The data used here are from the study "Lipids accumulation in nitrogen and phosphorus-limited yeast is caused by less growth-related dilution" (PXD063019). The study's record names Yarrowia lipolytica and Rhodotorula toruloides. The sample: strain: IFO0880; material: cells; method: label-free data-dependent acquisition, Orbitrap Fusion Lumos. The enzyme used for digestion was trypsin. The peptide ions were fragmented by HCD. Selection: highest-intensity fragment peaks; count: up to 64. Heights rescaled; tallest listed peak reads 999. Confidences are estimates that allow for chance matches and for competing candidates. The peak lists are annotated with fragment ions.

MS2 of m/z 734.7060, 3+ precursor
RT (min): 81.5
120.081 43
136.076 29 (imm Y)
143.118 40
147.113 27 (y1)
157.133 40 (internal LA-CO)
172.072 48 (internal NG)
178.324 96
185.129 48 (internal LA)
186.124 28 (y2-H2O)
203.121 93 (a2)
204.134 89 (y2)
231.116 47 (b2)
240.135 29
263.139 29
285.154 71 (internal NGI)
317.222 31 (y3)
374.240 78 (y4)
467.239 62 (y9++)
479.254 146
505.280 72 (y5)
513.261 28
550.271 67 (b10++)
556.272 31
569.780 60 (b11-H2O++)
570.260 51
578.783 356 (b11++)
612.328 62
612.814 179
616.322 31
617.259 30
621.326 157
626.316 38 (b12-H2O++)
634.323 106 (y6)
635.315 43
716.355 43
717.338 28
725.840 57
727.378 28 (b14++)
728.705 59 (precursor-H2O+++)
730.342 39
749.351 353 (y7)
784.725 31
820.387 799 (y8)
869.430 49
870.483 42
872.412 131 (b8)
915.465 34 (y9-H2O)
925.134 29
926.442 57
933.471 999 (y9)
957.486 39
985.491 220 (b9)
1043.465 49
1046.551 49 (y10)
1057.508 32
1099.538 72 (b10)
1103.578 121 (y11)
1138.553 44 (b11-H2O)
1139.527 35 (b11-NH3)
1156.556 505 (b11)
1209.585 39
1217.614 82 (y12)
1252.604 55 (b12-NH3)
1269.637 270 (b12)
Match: MVGLHYNGINGILADEMGLGK
Probability correct: 99%
Other candidates: none in contention
Mods: none
Molecular formula: C96H156N26O29S2
Theoretical neutral mass: 2201.0973 Da
Share of listed intensity explained: 77%
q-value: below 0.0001
Measured neutral mass: 2201.096 Da
Termini: one end was not made by the enzyme